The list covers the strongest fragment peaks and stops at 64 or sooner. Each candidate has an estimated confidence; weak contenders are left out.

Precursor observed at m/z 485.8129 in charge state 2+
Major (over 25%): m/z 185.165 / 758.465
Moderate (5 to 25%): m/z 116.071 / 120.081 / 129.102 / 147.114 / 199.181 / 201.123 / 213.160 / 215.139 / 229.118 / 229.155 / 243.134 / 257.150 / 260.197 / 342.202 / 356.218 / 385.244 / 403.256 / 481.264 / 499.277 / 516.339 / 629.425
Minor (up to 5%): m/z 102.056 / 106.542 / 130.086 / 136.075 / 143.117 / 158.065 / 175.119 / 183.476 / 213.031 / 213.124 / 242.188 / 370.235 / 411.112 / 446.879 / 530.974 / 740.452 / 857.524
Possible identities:
  LVEIIE[Methyl]LK | very likely
Modified residues: methylation on E6
Precursor mass error: +0.2 ppm
Share of listed intensity explained: 83%
Cleavages seen: 6 of 7
Protein's organism: Bacillus subtilis
Precursor neutral mass: 969.611 Da
Fragment ions: 147.114 -> y1 +K, 260.197 -> y2 +L, 403.256 -> y3 +E[Methyl], 516.339 -> y4 +I, 629.425 -> y5 +I, 758.465 -> y6 +E, 213.160 -> b2 +LV, 342.202 -> b3 +E, 129.102 -> y1-H2O, 130.086 -> y1-NH3, 242.188 -> y2-H2O, 385.244 -> y3-H2O, 740.452 -> y6-H2O, 185.165 -> a2, 201.123 -> int. VE-CO, 215.139 -> int. EI-CO, 229.118 -> int. VE, 229.155 -> int. IE[Methyl]-CO, 243.134 -> int. EI, 257.150 -> int. IE[Methyl], 356.218 -> int. EII, 370.235 -> int. IIE[Methyl], 499.277 -> int. EIIE[Methyl], 102.056 -> imm. E

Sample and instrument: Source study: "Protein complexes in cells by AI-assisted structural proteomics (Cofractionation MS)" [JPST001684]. Organism: Bacillus subtilis subsp. subtilis str. 168. Sample details: strain: 168. The peptides result from digestion with trypsin. The experiment used Q Exactive as its mass spectrometer.